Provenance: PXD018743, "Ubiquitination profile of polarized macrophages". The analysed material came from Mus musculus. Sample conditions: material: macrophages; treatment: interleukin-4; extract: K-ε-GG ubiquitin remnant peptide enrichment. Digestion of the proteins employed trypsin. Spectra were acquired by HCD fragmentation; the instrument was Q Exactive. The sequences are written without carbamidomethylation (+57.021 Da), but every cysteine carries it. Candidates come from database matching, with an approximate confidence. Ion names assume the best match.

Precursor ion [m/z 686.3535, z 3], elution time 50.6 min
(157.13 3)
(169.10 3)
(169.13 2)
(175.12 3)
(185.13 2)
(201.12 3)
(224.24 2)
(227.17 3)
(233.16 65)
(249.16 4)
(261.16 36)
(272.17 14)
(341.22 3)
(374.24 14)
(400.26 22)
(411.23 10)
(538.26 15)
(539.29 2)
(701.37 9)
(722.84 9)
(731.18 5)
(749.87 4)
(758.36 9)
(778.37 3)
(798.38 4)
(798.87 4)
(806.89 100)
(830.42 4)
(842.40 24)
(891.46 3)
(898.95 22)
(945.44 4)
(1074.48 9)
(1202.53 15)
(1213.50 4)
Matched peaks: [(175.12, "y1"), (272.17, "y2"), (400.26, "y3"), (701.37, "y5"), (830.42, "y6"), (945.44, "y7"), (1074.48, "y8"), (1202.53, "y9"), (722.84, "y10++"), (758.36, "y11++"), (806.89, "y12++"), (842.40, "y13++"), (898.95, "y14++"), (261.16, "b2"), (374.24, "b3"), (798.38, "y12-NH3++"), (233.16, "a2"), (157.13, "int(LA-CO)"), (169.10, "int(AP)"), (185.13, "int(LA)"), (227.17, "int(IL)"), (411.23, "int(PAK(+114.04))"), (539.29, "int(PAK(+114.04)Q)")]
Proposed peptides:
1) FILAPAK(+114.04)QEDEWDKPR (confidence 0.99)
Modifications: a diglycine remnant of ubiquitin on K7
Matched intensity: 88%
Species: Mus musculus
Observed mass: 2056.039 Da